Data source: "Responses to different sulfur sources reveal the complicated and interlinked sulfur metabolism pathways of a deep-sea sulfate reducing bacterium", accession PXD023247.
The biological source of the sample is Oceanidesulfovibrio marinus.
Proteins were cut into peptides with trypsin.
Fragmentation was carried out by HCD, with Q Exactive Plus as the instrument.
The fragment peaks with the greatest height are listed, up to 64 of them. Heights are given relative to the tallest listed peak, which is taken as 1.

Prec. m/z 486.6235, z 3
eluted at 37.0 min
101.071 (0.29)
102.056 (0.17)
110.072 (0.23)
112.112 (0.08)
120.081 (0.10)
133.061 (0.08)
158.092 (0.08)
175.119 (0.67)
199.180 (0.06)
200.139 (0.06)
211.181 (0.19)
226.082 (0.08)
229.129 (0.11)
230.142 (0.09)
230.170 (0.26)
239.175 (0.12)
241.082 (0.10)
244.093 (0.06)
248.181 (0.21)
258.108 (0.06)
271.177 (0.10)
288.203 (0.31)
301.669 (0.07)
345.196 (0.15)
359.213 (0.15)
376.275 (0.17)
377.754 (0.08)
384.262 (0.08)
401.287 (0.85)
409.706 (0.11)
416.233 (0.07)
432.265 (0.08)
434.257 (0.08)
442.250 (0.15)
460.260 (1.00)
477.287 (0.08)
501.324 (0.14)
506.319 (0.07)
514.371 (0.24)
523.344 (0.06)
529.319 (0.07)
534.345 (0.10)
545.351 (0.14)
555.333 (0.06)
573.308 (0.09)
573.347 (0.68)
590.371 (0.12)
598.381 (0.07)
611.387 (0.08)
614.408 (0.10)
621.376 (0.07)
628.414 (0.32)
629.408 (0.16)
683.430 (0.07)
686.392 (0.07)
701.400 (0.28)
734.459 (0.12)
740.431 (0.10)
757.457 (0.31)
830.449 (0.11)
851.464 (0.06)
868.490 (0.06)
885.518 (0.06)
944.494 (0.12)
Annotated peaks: 101.071 = immonium Q, 102.056 = immonium E, 158.092 = y1-NH3, 175.119 = y1, 226.082 = EN-H2O internal, 230.170 = cleaved tag, 244.093 = EN internal, 258.108 = QE internal, 271.177 = y2-NH3, 288.203 = y2, 359.213 = b1, 384.262 = y3-NH3, 401.287 = y3, 432.265 = a2, 434.257 = y7-H2O^2, 442.250 = b2-H2O, 460.260 = b2, 514.371 = y4, 545.351 = a3, 555.333 = b3-H2O, 573.347 = b3, 611.387 = y5-NH3, 628.414 = y5, 701.400 = b4, 740.431 = y6-NH3, 757.457 = y6, 830.449 = b5, 868.490 = y7-NH3, 885.518 = y7, 944.494 = b6
Match: [+229.1629]-ETLQENILIR, 0.99
Monoisotopic mass: 1456.8452 Da
Precursor mass error: +2.4 ppm
Explained intensity: 66%
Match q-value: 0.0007
Residues whose order the peaks leave open: none